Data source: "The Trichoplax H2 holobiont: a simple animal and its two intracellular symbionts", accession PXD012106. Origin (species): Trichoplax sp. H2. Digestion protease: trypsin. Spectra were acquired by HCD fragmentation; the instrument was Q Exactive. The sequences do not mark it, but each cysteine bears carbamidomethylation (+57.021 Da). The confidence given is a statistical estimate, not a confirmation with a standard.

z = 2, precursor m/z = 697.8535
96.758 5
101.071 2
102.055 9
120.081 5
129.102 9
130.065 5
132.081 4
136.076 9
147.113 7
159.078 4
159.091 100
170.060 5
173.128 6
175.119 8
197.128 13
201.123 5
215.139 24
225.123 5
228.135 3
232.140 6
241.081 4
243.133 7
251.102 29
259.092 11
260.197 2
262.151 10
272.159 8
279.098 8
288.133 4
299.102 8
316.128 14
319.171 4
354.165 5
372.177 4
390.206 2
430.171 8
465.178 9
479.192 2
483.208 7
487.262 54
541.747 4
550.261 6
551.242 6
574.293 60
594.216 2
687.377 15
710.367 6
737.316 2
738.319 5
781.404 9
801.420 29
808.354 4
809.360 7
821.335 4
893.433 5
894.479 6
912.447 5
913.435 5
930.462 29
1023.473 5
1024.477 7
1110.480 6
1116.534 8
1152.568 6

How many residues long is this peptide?
Length: 12 residues.

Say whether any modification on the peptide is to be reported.
No reportable modification.

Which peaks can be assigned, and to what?
  102.055 a1
  129.102 y1-H2O
  136.076 imm(Y)
  147.113 y1
  215.139 a2
  225.123 b2-H2O
  243.133 b2
  260.197 y2
  354.165 b3-H2O
  372.177 b3
  483.208 b4-H2O
  710.367 y6
  781.404 y7
  894.479 y8
  1152.568 y10

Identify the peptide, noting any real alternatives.
EIEELASYEALK (0.99)
Probably co-isolated: DYWENLSPASGR/2 at m/z 697.82, with y1 175.119, y2 232.140, b2 279.098, y3 319.171, y4 390.206, b3 465.178, y5 487.262, y6 574.293, b4 594.216, y7 687.377, y8 801.420, y9 930.462, y10 1116.534